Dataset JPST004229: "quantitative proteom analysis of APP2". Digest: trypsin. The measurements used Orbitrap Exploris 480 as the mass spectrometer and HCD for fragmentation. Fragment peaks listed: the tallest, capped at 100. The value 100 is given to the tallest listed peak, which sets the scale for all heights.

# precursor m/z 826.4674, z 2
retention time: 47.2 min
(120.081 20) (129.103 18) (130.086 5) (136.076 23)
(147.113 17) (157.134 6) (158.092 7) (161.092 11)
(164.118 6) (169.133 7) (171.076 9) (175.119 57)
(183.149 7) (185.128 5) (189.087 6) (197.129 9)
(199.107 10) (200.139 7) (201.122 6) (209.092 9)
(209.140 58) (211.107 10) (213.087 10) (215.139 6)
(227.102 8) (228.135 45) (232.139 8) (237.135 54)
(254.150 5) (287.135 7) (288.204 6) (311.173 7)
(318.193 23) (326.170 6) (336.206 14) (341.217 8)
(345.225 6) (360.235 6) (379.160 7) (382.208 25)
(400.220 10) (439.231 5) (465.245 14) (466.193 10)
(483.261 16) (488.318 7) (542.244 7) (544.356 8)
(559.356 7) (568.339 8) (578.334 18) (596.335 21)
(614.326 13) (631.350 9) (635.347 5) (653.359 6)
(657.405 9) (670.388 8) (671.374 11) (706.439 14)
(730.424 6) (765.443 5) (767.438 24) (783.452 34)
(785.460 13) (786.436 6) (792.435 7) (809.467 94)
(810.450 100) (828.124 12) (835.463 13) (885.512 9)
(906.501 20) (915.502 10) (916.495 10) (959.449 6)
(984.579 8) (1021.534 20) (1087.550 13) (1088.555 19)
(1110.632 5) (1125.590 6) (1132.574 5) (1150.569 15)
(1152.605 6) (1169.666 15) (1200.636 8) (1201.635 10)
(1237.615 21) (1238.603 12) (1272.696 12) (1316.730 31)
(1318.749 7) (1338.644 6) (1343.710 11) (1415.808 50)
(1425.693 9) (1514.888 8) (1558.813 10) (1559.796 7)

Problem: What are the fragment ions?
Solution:
120.081: imm. F
158.092: y1-NH3
175.119: y1
209.140: a2
237.135: b2
318.193: b3-H2O
336.206: b3
631.350: b12-H2O^2
657.405: y6
786.436: y7
885.512: y8
984.579: y9
1169.666: y11
1316.730: y12
1415.808: y13
1514.888: y14

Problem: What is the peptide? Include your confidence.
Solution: HVVFGQVVEGLNVVR, probability 99%

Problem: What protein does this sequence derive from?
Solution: Peptidyl-prolyl cis-trans isomerase CYP19-1 (CYP19-1, Q38900), residues 134 to 148.

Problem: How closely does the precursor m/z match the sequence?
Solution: The calculated m/z is 826.4676, so the error is -0.2 ppm.

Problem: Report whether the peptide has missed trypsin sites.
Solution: None were missed.

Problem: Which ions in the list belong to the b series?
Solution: b2 and b3.